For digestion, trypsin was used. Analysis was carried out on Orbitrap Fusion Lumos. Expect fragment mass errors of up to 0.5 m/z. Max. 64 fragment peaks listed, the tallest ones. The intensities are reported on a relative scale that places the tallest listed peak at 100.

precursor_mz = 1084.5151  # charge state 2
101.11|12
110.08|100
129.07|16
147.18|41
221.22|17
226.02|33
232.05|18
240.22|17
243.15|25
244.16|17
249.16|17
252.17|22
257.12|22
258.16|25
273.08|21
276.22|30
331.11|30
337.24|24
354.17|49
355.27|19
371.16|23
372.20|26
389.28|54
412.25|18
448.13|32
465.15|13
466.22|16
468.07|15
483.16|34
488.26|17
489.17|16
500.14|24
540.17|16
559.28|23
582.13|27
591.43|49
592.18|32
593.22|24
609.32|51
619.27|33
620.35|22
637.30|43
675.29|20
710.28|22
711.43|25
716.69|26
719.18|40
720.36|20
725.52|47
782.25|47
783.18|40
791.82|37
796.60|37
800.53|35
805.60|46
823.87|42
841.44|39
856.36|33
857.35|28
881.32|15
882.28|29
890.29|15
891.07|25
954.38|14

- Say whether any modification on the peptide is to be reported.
  Yes, the peptide bears carbamidomethylation on C13.

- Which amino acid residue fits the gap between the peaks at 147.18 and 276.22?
  The observed gap, 129.04, agrees with the residue mass of glutamate (E), 129.04.

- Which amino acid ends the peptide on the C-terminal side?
  Lysine, i.e. K.

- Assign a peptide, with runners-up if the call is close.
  {"ENQQHYGDLLNHC(cam)AVLEK": "confident, 99%"}

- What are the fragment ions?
    110.08 imm H
  129.07 y(1)-H2O
  147.18 y(1)
  226.02 b(2)-H2O
  244.16 b(2)
  258.16 y(2)-H2O
  276.22 y(2)
  354.17 b(3)-H2O
  372.20 b(3)
  389.28 y(3)
  488.26 y(4)
  500.14 b(4)
  559.28 y(5)
  609.32 a(5)
  619.27 b(5)-H2O
  637.30 b(5)
  725.52 b(12)++
  782.25 b(6)-H2O
  805.60 b(13)++
  856.36 y(7)
  857.35 b(7)
  954.38 b(8)-H2O